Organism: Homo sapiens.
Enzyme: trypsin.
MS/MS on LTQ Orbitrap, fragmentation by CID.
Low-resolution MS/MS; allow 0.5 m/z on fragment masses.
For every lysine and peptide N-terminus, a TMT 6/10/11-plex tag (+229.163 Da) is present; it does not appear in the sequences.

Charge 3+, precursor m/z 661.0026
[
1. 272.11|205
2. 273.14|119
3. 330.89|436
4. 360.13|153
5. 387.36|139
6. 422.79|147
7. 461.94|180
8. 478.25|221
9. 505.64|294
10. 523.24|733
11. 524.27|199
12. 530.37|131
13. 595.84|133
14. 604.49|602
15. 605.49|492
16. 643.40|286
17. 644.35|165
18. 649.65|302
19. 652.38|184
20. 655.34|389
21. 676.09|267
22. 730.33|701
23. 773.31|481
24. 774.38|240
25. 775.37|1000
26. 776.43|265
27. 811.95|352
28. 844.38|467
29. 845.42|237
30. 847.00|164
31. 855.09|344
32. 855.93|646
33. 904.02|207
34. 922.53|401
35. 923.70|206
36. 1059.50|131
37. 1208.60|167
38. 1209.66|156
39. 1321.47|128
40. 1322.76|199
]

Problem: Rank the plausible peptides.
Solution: EESTVFSQAIHYANR (high)

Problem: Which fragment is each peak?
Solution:
y2-NH3 272.11
y5++ 330.89
y3 360.13
y6++ 387.36
y7++ 422.79
b6++ 461.94
b7++ 505.64
y4 523.24
y4 M+1 524.27
y9++ 530.37
b9-H2O++ 595.84
b10-H2O++ 652.38
p-H2O+++ 655.34
b11++ 730.33
y6 773.31
y6 M+1 774.38
b5 775.37
b5 M+1 776.43
y14++ 811.95
y7 844.38
y7 M+1 845.42
b13++ 847.00
b14++ 904.02
b6 922.53
b6 M+1 923.70
y9 1059.50
b9 1208.60
b9 M+1 1209.66

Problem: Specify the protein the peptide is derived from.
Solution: Myotubularin-related protein 5 (SBF1, O95248), residues 750 to 764.

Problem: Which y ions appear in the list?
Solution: y3, y4, y5, y6, y7, y9 and y14.

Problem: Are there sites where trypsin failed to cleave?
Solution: None.